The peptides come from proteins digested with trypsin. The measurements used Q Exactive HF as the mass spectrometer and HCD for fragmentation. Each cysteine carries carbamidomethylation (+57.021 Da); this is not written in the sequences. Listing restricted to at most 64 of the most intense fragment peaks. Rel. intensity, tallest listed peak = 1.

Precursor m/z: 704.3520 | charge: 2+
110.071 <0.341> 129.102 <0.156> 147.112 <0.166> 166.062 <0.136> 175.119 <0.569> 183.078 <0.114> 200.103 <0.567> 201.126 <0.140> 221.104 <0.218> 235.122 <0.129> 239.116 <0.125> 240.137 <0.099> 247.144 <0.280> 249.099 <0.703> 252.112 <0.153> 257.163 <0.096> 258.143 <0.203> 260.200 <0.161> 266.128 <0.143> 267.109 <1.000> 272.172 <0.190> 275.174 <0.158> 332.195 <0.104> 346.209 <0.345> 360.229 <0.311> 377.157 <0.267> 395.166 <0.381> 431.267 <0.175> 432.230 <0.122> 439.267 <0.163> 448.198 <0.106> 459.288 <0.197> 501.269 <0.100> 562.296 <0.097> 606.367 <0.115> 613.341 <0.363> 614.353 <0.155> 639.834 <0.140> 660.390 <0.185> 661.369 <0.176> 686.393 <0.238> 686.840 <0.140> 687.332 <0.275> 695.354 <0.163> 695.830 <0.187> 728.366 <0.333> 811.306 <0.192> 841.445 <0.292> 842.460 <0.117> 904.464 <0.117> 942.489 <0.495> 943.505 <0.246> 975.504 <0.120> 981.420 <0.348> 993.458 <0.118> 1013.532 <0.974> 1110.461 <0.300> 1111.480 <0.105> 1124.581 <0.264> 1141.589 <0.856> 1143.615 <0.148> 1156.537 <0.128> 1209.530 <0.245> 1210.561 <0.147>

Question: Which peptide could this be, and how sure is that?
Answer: EHQATLDINNPR
P(correct): 99%

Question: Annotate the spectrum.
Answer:
- Imm-H, 110.071
- y1, 175.119
- int. QA, 200.103
- a2, 239.116
- b2-H2O, 249.099
- b2, 267.109
- y2, 272.172
- b3-H2O, 377.157
- b3, 395.166
- b4-H2O, 448.198
- y10-H2O++, 562.296
- y5, 613.341
- y11++, 639.834
- p-H2O++, 695.354
- p-NH3++, 695.830
- y6, 728.366
- y7, 841.445
- y8, 942.489
- y9, 1013.532
- y10-NH3, 1124.581
- y10, 1141.589

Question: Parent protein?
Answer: unspecific monooxygenase (CYP2C90, A0AAA9TR99), residues 250 to 261; the same sequence is also encoded elsewhere (other genes: 1).

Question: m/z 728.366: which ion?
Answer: The peak at m/z 728.366 is y6: the last 6 residues (DINNPR), charge 1+.

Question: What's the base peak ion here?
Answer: m/z 267.109 = b2; the first 2 residues (EH), charge 1+.